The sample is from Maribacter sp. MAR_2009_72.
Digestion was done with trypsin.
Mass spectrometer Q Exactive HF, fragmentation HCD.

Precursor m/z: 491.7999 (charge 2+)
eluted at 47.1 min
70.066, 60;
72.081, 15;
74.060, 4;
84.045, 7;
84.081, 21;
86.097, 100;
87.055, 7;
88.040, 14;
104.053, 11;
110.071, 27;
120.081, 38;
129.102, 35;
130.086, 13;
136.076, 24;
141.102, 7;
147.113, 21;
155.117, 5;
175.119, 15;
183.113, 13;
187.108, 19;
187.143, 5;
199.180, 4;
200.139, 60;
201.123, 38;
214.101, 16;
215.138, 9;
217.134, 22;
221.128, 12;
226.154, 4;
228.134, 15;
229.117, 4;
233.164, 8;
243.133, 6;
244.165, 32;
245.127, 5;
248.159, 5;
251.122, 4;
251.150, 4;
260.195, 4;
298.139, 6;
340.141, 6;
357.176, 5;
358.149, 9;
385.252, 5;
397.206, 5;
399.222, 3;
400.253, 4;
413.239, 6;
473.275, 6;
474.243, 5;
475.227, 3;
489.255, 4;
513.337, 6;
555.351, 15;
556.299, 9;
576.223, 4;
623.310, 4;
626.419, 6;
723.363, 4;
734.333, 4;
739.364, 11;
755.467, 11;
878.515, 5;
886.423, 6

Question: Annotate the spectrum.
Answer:
y1 +K: 147.11
y2 +P: 244.17
y4 +GV: 400.25
y5 +I: 513.34
y6 +I: 626.42
y7 +E: 755.47
b2 +NI: 228.13
b3 +E: 357.18
y1-H2O: 129.10
y1-NH3: 130.09
y2-H2O: 226.15
a1: 87.06
a2: 200.14
int(IE-CO): 215.14
int(IE): 243.13
int(EIIG): 413.24
P immonium: 70.07
V immonium: 72.08
E-H2O immonium: 84.05
K-NH3 immonium: 84.08
L/I immonium: 86.10

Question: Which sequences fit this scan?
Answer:
  NIEIIGVPK, probability 0.99

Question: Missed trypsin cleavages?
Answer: No missed cleavages.